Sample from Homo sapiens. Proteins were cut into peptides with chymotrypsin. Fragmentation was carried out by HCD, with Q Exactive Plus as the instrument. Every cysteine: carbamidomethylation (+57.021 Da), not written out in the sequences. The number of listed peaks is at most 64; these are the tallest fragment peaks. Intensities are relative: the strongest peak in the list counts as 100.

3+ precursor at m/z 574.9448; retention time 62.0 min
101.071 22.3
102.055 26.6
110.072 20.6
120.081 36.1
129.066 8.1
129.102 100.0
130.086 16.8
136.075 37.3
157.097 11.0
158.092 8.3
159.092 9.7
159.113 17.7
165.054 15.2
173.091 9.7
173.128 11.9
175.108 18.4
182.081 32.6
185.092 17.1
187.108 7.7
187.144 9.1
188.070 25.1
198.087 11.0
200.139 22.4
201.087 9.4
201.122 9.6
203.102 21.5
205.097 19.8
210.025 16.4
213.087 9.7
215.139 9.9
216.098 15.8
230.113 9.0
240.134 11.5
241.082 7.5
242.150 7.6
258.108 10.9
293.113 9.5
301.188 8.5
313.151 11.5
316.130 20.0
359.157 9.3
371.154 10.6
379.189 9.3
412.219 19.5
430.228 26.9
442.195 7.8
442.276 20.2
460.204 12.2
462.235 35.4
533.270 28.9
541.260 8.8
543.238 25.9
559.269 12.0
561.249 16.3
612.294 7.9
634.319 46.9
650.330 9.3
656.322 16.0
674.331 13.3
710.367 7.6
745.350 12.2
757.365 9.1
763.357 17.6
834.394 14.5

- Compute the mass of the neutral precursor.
  1721.813 Da, found by subtracting 1.00728 from the m/z and multiplying the difference by 3.

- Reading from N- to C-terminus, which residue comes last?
  W = tryptophan.

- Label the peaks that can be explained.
  y1 = 205.097 | y3 = 462.235 | y4 = 533.270 | y5 = 634.319 | y6 = 763.357 | y7 = 834.394 | y14(3+) = 541.260 | b2 = 203.102 | b4 = 460.204 | b5 = 561.249 | b6 = 674.331 | y2-H2O = 316.130 | y6-H2O = 745.350 | b2-H2O = 185.092 | b3-H2O = 313.151 | b4-H2O = 442.195 | b5-H2O = 543.238 | b6-H2O = 656.322 | b7-H2O = 757.365 | a2 = 175.108 | internal TAK = 301.188 | internal TQE = 359.157 | internal TITN = 430.228 | imm Q = 101.071 | imm E = 102.055 | imm W = 159.092

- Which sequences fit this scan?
  TTQETITNAETAKEW, probability 0.99